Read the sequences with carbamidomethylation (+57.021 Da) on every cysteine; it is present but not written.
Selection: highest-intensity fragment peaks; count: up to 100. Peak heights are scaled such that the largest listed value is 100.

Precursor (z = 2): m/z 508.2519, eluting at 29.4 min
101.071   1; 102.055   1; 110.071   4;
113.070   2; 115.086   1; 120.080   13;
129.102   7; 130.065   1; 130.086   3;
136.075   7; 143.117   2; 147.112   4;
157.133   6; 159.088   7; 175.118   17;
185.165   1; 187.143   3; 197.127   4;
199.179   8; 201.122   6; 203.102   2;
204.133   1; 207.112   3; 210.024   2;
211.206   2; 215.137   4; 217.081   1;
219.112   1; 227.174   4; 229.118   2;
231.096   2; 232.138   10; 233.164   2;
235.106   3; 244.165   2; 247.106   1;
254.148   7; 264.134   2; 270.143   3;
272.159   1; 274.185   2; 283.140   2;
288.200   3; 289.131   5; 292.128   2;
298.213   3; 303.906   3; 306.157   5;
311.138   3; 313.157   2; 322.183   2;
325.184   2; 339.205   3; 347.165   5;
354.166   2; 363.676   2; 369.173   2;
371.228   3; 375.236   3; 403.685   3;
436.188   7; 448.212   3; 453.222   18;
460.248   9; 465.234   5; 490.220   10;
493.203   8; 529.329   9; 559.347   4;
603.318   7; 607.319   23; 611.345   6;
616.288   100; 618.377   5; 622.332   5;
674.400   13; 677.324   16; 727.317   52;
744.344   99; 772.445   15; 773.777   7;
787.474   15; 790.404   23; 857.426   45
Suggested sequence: GTLQYFMR [near certain, 99%]
Elemental formula: C46H70N12O12S
Calculated mass: 1014.4957 Da
Matched intensity: 55%
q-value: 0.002
Protein match: STI1 domain-containing protein (PPAR00522_LOCUS22116, A0A7S0VN33)
Precursor neutral mass: 1014.489 Da
Residues the ladder does not order: G1-T2
Fragment annotation:
mz,ion
101.071,immonium Q
120.080,immonium F
136.075,immonium Y
175.118,y1
187.143,internal TL-CO
197.127,internal TL-H2O
215.137,internal TL
244.165,a3
254.148,b3-H2O
264.134,internal QY-CO
272.159,b3
283.140,internal YF-CO
289.131,y2-NH3
292.128,internal QY
306.157,y2
311.138,internal YF
453.222,y3
616.288,y4
727.317,y5-NH3
744.344,y5
857.426,y6

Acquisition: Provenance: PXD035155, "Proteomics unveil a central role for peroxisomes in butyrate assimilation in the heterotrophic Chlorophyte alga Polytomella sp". Species of origin: Polytomella sp. SAG 198.80. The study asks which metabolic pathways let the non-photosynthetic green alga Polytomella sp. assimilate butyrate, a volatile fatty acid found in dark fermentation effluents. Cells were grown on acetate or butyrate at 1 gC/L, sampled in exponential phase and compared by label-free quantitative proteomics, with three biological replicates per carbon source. Enzyme used for proteolysis: trypsin. MS/MS acquired on Q Exactive HF.